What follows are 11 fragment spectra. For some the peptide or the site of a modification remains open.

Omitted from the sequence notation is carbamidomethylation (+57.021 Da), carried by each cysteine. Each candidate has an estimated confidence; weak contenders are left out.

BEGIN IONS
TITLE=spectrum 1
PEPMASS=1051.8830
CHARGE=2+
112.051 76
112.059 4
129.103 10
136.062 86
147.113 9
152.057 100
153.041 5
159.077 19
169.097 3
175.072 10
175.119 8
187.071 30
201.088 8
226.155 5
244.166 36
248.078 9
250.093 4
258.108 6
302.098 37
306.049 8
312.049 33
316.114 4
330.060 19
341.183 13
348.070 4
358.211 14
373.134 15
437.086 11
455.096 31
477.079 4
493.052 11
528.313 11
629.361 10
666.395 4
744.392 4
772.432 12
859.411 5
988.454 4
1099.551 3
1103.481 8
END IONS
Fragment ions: 129.10 y1-H2O; 147.11 y1; 159.08 a2; 187.07 b2; 226.16 y2-H2O; 244.17 y2; 258.11 int ADA; 302.10 b3; 316.11 int DAE; 341.18 y3-NH3; 358.21 y3; 373.13 b4; 528.31 y5; 629.36 y6; 744.39 y7; 859.41 y8; 988.45 y9; 1103.48 y10
Likeliest peptide: DADAES[Phospho]DSEDEDDTGLNPK (50%) or DADAESDS[Phospho]EDEDDTGLNPK (45%)
The site of the modification is ambiguous.
Protein's organism: Neurospora crassa

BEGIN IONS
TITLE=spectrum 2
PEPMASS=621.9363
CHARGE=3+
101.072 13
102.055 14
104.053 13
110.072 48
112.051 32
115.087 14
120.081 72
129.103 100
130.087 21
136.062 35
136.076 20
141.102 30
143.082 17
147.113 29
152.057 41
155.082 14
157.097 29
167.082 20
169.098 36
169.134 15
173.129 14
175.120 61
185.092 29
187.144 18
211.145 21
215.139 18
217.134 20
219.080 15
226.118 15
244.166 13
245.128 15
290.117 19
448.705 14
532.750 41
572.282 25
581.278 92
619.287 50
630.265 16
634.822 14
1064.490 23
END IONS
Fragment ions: 102.06 imm E; 104.05 imm M; 110.07 imm H; 115.09 int AA-CO; 120.08 imm F; 141.10 int AP-CO; 143.08 int AA; 157.10 int PS-CO; 167.08 int PS-H2O; 169.10 int AP; 175.12 y1; 185.09 int PS; 217.13 a2; 219.08 int SM; 245.13 b2; 290.12 int SMA; 448.71 y8-H3PO4++; 532.75 y10-H3PO4++; 581.28 y11-H3PO4++; 619.29 y5; 630.27 y11++; 1064.49 y10-H3PO4
Likeliest peptide: FPSMAAPPAS[Phospho]AHPEMSR (90%)
Precursor error: +1.4 ppm
Protein's organism: Neurospora crassa

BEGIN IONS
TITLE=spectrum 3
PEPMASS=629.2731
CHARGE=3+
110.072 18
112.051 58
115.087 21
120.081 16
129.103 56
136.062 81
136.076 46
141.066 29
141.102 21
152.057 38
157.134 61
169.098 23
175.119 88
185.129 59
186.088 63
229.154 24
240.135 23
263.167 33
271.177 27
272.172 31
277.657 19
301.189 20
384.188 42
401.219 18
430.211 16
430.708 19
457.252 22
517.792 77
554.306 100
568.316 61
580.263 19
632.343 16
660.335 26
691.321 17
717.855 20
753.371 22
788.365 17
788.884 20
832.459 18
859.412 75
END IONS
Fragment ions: 157.13 a2; 175.12 y1; 185.13 b2; 263.17 y4++; 272.17 y2; 517.79 y9-H3PO4++; 568.32 y10-H3PO4++
Likeliest peptide: LAADS[Phospho]DTPTELS[Phospho]PRPR (70%) or LAADS[Phospho]DTPT[Phospho]ELSPRPR (15%)
The site of the modification is ambiguous.
Protein's organism: Neurospora crassa

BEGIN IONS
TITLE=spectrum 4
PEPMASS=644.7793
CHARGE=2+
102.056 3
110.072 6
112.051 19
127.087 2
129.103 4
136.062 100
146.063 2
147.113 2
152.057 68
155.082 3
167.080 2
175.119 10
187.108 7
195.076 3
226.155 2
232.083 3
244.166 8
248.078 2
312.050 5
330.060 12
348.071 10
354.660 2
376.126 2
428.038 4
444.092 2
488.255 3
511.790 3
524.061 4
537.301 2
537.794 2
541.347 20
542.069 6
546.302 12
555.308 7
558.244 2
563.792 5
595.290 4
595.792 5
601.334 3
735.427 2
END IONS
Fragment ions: 110.07 imm H; 175.12 y1; 195.08 b2-CH4SO; 541.35 y5; 595.79 precursor-H3PO4++; 735.43 y7
Likeliest peptide: [Gln->pyro-Glu]-QM[Oxidation]S[Phospho]QGHPGVIR (90%)
Precursor error: +0.7 ppm
Protein's organism: Neurospora crassa

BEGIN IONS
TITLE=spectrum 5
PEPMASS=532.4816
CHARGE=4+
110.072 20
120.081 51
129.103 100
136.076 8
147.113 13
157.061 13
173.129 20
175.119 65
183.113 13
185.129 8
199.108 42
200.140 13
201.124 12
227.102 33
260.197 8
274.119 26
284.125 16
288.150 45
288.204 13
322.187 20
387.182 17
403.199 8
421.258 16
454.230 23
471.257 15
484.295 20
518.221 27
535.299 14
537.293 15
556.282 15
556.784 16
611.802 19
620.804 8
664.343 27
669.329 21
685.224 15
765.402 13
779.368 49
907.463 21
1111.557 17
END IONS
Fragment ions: 120.08 imm F; 175.12 y1; 199.11 int PE-CO; 227.10 int PE; 284.13 int PEG; 322.19 y2; 387.18 b3-H3PO4; 421.26 y3; 454.23 y7++; 518.22 b4-H3PO4; 535.30 y4; 556.28 y9++; 556.78 y9++ 13C; 611.80 y10-H2O++; 620.80 y10++; 664.34 y5; 669.33 y11++; 685.22 b5-H2O; 779.37 y6; 907.46 y7; 1111.56 y9
Likeliest peptide: RM[Oxidation]T[Phospho]MSSPEGFKDENVFR (45%) or RMT[Phospho]M[Oxidation]SSPEGFKDENVFR (35%) or RMTM[Oxidation]SS[Phospho]PEGFKDENVFR (15%)
The site of the modification is ambiguous.
Protein's organism: Neurospora crassa

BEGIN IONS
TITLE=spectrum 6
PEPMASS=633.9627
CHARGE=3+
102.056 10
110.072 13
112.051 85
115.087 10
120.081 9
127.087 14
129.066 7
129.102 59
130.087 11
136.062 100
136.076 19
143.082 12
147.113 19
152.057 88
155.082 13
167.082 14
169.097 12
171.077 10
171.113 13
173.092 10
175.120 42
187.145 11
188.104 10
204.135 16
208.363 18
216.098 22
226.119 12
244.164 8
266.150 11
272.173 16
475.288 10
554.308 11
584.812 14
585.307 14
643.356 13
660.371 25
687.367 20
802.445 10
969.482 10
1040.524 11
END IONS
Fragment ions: 129.10 y1-H2O; 130.09 y1-NH3; 147.11 y1; 188.10 a2; 204.14 y2; 216.10 b2; 475.29 y5; 687.37 y7
Likeliest peptide: NTASSVATLS[Phospho]SNPDGTLGK (35%) or NTASSVATLSS[Phospho]NPDGTLGK (20%) or NTASSVAT[Phospho]LSSNPDGTLGK (10%) or NTAS[Phospho]SVATLSSNPDGTLGK (10%)
The site of the modification is ambiguous.

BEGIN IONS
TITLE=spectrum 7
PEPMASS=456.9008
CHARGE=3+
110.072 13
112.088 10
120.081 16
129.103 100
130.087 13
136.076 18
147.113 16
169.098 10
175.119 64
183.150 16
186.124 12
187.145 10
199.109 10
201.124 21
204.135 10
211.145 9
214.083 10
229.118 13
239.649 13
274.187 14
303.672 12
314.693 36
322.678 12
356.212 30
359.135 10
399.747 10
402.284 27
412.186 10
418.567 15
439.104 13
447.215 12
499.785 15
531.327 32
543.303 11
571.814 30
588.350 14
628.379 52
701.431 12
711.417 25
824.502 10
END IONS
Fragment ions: 112.09 imm R-NH3; 169.10 b2-NH3; 175.12 y1; 186.12 b2; 201.12 int SL; 274.19 y2; 314.69 y5++; 356.21 y6-H3PO4++; 402.28 y3; 447.22 b5; 499.79 y9-H3PO4++; 531.33 y4; 543.30 y10-H3PO4++; 571.81 y11-H3PO4++; 628.38 y5; 711.42 y6-H3PO4; 824.50 y7-H3PO4
Likeliest peptide: KGSSSLT[Phospho]PEKVR (99%)
Precursor error: -0.3 ppm
Protein's organism: Neurospora crassa

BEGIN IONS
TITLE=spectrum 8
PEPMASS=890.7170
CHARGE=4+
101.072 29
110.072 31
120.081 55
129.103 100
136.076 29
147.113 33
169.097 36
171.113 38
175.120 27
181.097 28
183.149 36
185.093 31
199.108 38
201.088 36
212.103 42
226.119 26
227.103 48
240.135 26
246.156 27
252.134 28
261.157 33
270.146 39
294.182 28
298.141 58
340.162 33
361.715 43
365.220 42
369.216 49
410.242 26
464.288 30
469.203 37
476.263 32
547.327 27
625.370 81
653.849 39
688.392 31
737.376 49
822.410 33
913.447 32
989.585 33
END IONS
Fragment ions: 101.07 imm Q; 120.08 b2-H2O++; 129.10 y1-H2O; 147.11 y1; 169.10 b3-NH3++; 240.14 b2-NH3; 252.13 int PTA-H2O; 270.15 int PTA; 294.18 int VPP; 340.16 int PNQ; 361.72 b7++; 365.22 int AVPP; 369.22 int PTAV; 410.24 b8++; 464.29 int PPVAV; 469.20 int PNQE; 625.37 b6; 688.39 y13-H3PO4++; 737.38 y13++; 989.59 b10
Likeliest peptide: KQPTAVPPVAVTTPNQEISQPPS[Phospho]PIRPITNSSK (30%) or KQPTAVPPVAVTTPNQEISQPPSPIRPITNSS[Phospho]K (10%) or KQPTAVPPVAVTTPNQEISQPPSPIRPITNS[Phospho]SK (10%) or KQPTAVPPVAVTTPNQEISQPPSPIRPIT[Phospho]NSSK (10%)
The site of the modification is ambiguous.

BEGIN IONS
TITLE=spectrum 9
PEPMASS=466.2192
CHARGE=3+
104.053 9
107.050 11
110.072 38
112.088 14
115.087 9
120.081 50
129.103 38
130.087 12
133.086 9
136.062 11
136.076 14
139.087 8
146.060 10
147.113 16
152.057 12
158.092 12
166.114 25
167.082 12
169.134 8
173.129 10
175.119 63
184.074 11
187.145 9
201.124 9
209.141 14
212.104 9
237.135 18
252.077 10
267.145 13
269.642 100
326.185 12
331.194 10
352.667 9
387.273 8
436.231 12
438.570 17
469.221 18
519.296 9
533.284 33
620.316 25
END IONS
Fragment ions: 110.07 imm H; 112.09 imm R-NH3; 120.08 imm F; 136.08 imm Y; 158.09 y1-NH3; 173.13 int LS-CO; 175.12 y1; 201.12 int LS; 209.14 a2; 212.10 int PN; 237.14 b2; 267.15 y4++; 436.23 y3; 469.22 b4-H3PO4; 533.28 y4; 620.32 y5
Likeliest peptide: HVYS[Phospho]PLSPNFR (98%)
Precursor error: +1.5 ppm
Protein's organism: Neurospora crassa

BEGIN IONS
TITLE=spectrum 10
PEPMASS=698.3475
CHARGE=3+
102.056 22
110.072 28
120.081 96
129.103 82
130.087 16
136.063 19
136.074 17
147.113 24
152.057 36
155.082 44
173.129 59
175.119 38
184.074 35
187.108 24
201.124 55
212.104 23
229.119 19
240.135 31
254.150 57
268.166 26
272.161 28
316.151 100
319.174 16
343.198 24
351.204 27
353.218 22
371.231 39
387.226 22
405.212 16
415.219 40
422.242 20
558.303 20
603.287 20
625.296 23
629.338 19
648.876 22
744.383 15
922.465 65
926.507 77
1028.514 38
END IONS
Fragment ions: 173.13 a2; 175.12 y1; 201.12 b2; 254.15 int GLT-H2O; 268.17 int IPG; 272.16 int GLT; 316.15 b3; 319.17 y3; 343.20 int GLTA; 387.23 a4; 415.22 b4; 558.30 y6-H3PO4; 629.34 y7-H3PO4; 1028.51 y11-H3PO4
Likeliest peptide: SLDVIPGLTAPNSTAGS[Phospho]ISGR (85%)
Precursor error: +0.2 ppm
Protein's organism: Neurospora crassa

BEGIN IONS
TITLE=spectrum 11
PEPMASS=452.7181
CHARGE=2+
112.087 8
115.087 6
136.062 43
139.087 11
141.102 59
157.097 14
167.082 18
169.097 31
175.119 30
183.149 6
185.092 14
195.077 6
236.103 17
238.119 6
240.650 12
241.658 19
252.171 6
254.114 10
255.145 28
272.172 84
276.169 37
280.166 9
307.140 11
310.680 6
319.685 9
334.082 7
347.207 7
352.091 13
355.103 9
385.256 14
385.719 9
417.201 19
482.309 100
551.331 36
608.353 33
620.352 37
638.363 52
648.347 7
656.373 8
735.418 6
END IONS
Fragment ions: 112.09 imm R-NH3; 141.10 a2; 157.10 int PS-CO; 167.08 int PS-H2O; 169.10 b2; 175.12 y1; 185.09 int PS; 238.12 b3-H2O; 241.66 y4++; 255.15 y2-NH3; 272.17 y2; 276.17 y5-H3PO4++; 319.69 y6-H3PO4++; 334.08 int PSS[Phospho]-H2O; 352.09 int PSS[Phospho]; 385.26 y3; 417.20 y7++; 482.31 y4; 551.33 y5-H3PO4; 638.36 y6-H3PO4; 735.42 y7-H3PO4
Likeliest peptide: APSS[Phospho]PIPR (98%)
Precursor error: +0.1 ppm
Protein's organism: Neurospora crassa

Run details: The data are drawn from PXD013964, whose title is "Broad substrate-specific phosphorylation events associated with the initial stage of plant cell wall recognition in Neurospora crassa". Sampled organism(s): Neurospora crassa. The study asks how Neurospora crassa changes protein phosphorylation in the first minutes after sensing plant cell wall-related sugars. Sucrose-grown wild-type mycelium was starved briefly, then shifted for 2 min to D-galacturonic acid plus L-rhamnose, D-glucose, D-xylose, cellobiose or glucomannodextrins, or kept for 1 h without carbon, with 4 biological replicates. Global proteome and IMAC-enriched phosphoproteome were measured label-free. The peptides come from proteins digested with trypsin. MS/MS acquired on Q Exactive.